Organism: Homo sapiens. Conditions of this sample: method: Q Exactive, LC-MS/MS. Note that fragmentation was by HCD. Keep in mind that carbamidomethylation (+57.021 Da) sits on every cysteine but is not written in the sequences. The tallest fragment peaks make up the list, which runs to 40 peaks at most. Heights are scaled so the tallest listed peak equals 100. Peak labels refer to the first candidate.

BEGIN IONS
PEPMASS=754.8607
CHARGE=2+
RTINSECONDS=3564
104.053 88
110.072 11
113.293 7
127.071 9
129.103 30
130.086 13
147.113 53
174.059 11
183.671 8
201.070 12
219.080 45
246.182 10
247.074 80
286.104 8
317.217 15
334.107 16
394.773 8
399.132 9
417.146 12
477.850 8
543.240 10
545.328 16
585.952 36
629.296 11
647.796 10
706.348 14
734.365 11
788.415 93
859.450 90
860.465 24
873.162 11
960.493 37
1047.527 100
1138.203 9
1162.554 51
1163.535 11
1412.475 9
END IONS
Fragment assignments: 147.113 y1+, 246.182 y2+, 317.217 y3+, 545.328 y5+, 788.415 y7+, 859.450 y8+, 960.493 y9+, 1047.527 y10+, 1162.554 y11+, 129.103 y1-H2O+, 130.086 y1-NH3+, 104.053 Imm-M
Likeliest peptide: AKM(ox)DSTANEVEAVK, 85%; or anything else, 15%
Elemental formula: C61H105N17O25S
Theoretical neutral mass: 1507.7188 Da
Source protein: Protein disulfide-isomerase (P4HB, P07237)
Protein's organism: Homo sapiens
Order taken from the database: A1-M3, N8-E9, V10-E11